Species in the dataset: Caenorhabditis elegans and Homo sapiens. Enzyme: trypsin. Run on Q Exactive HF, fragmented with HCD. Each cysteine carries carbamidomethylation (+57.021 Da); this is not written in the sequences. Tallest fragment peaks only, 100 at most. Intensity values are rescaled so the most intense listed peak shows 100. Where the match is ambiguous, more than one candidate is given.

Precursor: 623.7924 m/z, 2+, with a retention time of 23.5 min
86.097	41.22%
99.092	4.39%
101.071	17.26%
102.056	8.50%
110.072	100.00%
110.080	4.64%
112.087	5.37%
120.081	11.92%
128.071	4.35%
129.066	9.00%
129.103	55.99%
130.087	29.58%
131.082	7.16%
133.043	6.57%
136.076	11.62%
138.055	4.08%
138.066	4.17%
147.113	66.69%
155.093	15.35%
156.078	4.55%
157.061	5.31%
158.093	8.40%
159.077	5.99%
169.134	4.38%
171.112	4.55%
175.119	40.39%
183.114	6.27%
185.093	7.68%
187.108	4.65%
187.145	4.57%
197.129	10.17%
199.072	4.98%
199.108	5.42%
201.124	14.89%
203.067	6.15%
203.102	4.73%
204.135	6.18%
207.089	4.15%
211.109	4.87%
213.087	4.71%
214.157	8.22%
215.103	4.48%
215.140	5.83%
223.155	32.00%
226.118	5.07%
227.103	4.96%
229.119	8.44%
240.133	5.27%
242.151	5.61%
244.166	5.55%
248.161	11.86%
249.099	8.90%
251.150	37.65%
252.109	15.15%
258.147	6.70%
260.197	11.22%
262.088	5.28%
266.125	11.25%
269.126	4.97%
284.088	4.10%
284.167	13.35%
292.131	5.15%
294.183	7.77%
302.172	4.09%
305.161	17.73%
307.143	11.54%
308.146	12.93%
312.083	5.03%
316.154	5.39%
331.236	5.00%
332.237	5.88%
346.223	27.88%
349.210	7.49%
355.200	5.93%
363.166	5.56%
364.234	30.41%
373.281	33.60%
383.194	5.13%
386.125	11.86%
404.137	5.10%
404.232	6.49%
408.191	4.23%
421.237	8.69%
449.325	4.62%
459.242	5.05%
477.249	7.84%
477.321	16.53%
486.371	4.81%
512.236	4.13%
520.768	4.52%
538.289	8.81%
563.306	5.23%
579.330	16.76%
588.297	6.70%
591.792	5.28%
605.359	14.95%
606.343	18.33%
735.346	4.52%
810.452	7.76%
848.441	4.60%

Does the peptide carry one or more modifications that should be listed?
Yes, the peptide has oxidation on M3.

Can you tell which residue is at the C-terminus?
K = lysine.

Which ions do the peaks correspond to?
y1 147.113 | y2 248.161 | y3 349.210 | y5 563.306 | y7 735.346 | y8 848.441 | b2 252.109 | b4 512.236 | y1-H2O 129.103 | y1-NH3 130.087 | prec-CH4SO²⁺ 591.792 | internal-VDT 316.154 | imm. L/I 86.097 | imm. H 110.072

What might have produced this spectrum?
1) HNM[Oxidation]IGDVDTTK, probability 99%

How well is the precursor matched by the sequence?
Calculated m/z 623.7903 implies an error of +3.4 ppm.